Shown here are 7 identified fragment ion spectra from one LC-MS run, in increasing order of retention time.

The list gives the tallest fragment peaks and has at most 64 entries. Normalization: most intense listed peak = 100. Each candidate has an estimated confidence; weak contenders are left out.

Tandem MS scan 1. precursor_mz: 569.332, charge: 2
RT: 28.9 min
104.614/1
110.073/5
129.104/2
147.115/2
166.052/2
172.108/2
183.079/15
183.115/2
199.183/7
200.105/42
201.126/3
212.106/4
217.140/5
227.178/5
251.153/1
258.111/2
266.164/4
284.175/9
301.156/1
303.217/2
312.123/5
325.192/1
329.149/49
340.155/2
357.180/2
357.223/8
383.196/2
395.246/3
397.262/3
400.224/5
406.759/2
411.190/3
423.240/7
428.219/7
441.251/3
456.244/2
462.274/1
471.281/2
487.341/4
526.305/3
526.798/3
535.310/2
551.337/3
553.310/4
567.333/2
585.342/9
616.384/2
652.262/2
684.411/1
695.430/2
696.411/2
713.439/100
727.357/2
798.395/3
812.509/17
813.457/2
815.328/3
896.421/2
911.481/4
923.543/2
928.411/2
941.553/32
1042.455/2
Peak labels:
* 284.175 = y2
* 199.183 = a2
* 227.178 = b2
* 110.073 = imm. H
* 911.481 = y8
* 266.164 = y2-H2O
* 798.395 = y7
* 456.244 = y8++
* 727.357 = y6
* 129.104 = y1-H2O
* 147.115 = y1
Interpretation: LILASNNQHK
Match probability: 90%
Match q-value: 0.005

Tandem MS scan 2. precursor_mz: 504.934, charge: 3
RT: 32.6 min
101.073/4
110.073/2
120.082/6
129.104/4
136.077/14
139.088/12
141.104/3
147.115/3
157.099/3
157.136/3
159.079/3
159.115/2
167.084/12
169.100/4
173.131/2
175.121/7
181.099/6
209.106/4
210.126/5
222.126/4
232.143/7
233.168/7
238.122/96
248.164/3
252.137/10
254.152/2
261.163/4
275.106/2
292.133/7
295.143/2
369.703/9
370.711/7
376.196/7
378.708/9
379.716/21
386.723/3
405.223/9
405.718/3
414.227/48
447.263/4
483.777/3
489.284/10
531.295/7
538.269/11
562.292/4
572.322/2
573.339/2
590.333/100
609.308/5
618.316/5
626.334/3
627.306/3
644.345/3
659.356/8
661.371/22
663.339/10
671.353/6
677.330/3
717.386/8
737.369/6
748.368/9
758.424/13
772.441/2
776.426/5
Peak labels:
* 538.269 = b5
* 663.339 = y6
* 737.369 = b7
* 609.308 = b6
* 776.426 = y7
* 447.263 = y4
* 129.104 = y1-H2O
* 209.106 = b2
* 562.292 = y5
* 101.073 = imm. Q
* 147.115 = y1
* 248.164 = y2
* 110.073 = imm. H
Interpretation: HALTDAQLTDAQTK
Match probability: 90%
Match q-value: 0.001

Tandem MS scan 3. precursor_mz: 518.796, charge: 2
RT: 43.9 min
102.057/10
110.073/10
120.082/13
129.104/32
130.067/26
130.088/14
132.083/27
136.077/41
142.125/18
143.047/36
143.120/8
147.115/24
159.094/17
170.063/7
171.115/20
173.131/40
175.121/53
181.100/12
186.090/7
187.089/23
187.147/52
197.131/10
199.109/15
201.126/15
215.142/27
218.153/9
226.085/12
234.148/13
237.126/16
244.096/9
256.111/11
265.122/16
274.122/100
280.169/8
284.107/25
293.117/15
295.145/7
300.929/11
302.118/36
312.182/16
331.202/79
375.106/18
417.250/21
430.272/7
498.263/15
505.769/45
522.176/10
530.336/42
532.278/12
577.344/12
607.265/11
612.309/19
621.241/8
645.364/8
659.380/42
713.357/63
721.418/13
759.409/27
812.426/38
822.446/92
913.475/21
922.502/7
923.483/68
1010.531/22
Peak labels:
* 822.446 = y6
* 175.121 = y1
* 187.147 = a2
* 530.336 = y4
* 659.380 = y5
* 136.077 = imm. Y
* 215.142 = b2
* 417.250 = y3
* 102.057 = imm. E
* 197.131 = b2-H2O
Interpretation: ITYEIIER
Match probability: 99%
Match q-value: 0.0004
Further peaks fit a co-eluting peptide: DWENPTVTNWHR [z=3] - b2 302.118, y2 312.182, y3 498.263, y4 612.309, y5 713.357, y6 812.426, y7 913.475, y8 1010.531

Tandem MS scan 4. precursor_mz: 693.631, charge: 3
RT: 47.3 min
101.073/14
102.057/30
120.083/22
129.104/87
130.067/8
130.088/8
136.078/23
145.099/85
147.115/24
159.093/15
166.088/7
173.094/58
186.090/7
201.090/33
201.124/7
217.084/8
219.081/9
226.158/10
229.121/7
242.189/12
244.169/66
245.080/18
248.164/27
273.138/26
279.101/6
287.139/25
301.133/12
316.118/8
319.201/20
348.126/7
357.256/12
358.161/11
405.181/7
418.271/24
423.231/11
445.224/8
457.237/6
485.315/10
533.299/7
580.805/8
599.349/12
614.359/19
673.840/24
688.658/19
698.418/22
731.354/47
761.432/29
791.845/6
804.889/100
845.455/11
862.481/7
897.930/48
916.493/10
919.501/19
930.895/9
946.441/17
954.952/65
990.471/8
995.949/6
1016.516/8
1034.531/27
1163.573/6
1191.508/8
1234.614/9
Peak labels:
* 173.094 = b3++
* 201.090 = y2-H2O
* 102.057 = imm. E
* 136.078 = imm. Y
* 120.083 = imm. F
* 159.093 = imm. W
* 930.895 = b15++
* 316.118 = y3-H2O
* 217.084 = b2
* 791.845 = b13++
Interpretation: TDKPSGEM[Oxidation]YHFSWYDEA
Match probability: 90%
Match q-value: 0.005
Further peaks fit a co-eluting peptide: TANWFDADRDENLDVATK [z=3] - y1 147.115, y2 248.164, b3 287.139, y3 319.201, y4 418.271, y5 533.299

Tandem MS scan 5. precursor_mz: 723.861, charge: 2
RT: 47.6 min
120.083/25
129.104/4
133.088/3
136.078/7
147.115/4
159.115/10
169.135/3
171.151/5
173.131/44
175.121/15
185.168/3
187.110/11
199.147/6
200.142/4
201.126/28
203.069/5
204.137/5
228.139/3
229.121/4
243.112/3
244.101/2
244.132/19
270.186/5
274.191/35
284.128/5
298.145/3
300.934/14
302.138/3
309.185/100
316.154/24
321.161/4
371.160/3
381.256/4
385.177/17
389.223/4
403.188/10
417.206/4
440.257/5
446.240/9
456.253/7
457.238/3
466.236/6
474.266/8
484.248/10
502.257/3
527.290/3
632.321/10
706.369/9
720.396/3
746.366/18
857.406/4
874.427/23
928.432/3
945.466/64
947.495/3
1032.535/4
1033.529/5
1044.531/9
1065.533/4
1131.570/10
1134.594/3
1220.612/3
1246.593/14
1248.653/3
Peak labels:
* 945.466 = y8
* 173.131 = a2
* 274.191 = y2
* 201.126 = b2
* 316.154 = b3
* 874.427 = y7
* 746.366 = y6
* 385.177 = b4-H2O
* 175.121 = y1
* 1246.593 = y11
* 187.110 = internal-SV
* 159.115 = internal-SV-CO
* 403.188 = b4
* 1131.570 = y10
* 632.321 = y5
* 484.248 = b5-H2O
* 1044.531 = y9
* 446.240 = y4
* 203.069 = internal-DS
* 284.128 = internal-DSV-H2O
* 857.406 = y7-NH3
* 389.223 = y3
* 229.121 = internal-LD
* 928.432 = y8-NH3
* 243.112 = internal-QN
* 302.138 = internal-DSV
* 298.145 = b3-H2O
* 502.257 = b5
Interpretation: SLDSVAQNWGDVR
Match probability: 99%
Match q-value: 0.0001
Protein match: DNA 3'-5' helicase (C122C_0276, A0A9Q3SV67)

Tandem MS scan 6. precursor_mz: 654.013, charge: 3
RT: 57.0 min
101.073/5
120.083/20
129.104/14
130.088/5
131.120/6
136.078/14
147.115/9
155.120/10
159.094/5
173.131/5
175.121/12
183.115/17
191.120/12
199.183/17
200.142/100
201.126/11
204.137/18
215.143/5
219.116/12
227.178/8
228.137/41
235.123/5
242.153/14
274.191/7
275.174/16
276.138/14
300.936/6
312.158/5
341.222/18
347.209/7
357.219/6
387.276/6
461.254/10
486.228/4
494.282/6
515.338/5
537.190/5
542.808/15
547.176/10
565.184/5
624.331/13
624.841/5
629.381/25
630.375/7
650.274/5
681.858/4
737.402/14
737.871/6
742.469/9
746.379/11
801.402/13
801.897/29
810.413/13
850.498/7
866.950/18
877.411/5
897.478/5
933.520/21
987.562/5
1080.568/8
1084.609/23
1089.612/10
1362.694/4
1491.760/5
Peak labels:
* 200.142 = a2
* 228.137 = b2
* 801.897 = y13-NH3++
* 1084.609 = y9
* 341.222 = b3
* 866.950 = y14++
* 204.137 = y2
* 199.183 = internal-LL-CO
* 275.174 = y3
* 542.808 = y9++
* 129.104 = y1-H2O
* 737.402 = y6
* 242.153 = internal-LQ
* 136.078 = imm. Y
* 624.331 = y5
* 801.402 = y13-H2O++
* 810.413 = y13++
* 746.379 = y12++
* 461.254 = y4
* 147.115 = y1
* 227.178 = internal-LL
* 850.498 = y7
* 494.282 = y8++
* 737.871 = y12-NH3++
* 235.123 = internal-PH
* 101.073 = imm. Q
* 1491.760 = y12
* 987.562 = y8
* 159.094 = imm. W
* 130.088 = y1-NH3
* 1362.694 = y11
* 681.858 = y11++
* 486.228 = internal-LQED
Interpretation: NLLQEDYPHILYWAGK
Match probability: 99%
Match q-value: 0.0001

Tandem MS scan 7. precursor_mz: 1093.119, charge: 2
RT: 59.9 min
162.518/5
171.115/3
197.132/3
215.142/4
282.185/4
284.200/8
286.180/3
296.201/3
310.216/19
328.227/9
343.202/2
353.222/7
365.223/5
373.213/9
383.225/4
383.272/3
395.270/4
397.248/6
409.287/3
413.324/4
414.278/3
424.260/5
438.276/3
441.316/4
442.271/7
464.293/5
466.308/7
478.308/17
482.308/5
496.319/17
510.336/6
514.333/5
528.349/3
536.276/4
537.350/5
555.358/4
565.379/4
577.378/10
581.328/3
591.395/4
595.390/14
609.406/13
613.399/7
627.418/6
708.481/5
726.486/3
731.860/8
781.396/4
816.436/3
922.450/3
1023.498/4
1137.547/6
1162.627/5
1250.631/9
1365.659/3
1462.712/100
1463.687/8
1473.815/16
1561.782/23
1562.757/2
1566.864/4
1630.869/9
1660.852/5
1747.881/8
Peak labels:
* 1473.815 = y14
* 373.213 = y3
* 284.200 = b3
* 1162.627 = y11
* 536.276 = y4
* 171.115 = b2
* 383.272 = b4
Interpretation: AVLVESLPTLGGQVTALYPEK
Match probability: 90%
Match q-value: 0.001

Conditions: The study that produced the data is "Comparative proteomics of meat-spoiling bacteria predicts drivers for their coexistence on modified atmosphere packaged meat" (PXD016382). Sample details: material: bacterial cells; medium: meat simulation medium; time: exponential growth phase. Protease used: trypsin. Instrument: Q Exactive HF-X, HCD.